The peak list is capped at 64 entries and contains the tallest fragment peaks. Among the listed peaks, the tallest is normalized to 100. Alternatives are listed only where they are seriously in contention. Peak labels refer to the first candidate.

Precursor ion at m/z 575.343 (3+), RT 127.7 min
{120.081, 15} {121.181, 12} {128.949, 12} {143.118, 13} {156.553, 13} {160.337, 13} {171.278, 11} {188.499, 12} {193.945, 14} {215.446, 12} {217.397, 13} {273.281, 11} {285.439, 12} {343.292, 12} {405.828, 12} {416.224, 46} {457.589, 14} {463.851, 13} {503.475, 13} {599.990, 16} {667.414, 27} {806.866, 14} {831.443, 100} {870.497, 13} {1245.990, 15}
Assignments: 143.12 = a2, 416.22 = y6++, 667.41 = b8, 831.44 = y6
Best hit: GLGAVVIGIIPK[+100.0160]M[+15.9949]AIR (low)

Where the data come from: Sampled organism(s): Saccharomyces cerevisiae. Experimental condition: material: mitochondria (mitoplasts); genotype: wild type; extract: anti-succinyllysine enrichment. The protein sample was treated with trypsin for digestion. Instrument used: LTQ Orbitrap Elite. Fragmentation used: HCD.